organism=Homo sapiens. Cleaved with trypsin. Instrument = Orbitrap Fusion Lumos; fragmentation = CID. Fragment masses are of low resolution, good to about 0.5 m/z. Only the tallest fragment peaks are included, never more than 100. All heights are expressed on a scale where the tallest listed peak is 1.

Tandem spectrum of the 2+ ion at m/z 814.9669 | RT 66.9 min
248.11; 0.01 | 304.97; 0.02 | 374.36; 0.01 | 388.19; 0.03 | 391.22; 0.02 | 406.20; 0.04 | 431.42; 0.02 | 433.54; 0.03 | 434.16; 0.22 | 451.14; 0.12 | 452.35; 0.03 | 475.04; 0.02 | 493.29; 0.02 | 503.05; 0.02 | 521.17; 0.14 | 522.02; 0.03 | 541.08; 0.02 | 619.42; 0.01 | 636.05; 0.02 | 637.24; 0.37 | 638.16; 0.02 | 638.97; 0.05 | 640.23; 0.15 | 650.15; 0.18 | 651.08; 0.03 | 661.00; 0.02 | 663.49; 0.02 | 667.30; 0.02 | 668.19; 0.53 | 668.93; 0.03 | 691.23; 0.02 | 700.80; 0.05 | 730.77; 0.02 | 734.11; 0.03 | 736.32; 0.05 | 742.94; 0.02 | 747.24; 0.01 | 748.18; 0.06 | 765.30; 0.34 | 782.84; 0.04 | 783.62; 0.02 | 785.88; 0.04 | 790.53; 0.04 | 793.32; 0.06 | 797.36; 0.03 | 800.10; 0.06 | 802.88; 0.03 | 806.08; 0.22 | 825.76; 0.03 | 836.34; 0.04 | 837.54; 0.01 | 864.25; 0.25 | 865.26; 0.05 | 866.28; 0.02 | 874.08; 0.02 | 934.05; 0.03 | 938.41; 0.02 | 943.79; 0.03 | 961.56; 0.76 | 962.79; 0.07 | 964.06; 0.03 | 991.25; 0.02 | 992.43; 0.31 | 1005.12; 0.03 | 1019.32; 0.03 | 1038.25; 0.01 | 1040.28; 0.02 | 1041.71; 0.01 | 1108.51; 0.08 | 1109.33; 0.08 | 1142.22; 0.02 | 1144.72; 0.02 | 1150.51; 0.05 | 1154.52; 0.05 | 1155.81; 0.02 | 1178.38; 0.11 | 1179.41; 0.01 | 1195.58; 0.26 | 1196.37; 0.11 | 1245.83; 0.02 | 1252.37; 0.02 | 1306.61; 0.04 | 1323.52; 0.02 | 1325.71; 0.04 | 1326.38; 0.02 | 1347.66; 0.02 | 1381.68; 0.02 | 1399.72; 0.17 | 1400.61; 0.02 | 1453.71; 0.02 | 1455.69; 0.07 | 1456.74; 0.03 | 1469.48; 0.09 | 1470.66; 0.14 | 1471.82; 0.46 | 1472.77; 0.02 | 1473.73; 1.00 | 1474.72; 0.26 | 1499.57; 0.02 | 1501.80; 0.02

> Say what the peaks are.
ion	m/z
y_1	451.14
y_2	637.24
y_5	961.56
y_6	1108.51
y_7	1195.58
b_1	434.16
b_2	521.17
b_3	668.19
b_6	992.43
b_7	1178.38
b_3-18	650.15
a_1	406.20
a_2	493.29
a_3	640.23
a_5	836.34
a_7	1150.51
y_3 or b_4	765.30
b_5 or y_4	864.25
prec-18(2+)	806.08
b_2 M+1	522.02
y_2 M+1	638.16
b_3-18 M+1	651.08
b_7 M+1	1179.41

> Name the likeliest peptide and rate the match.
  [+304.2071]-ESFPVQWK[+304.2071] 99%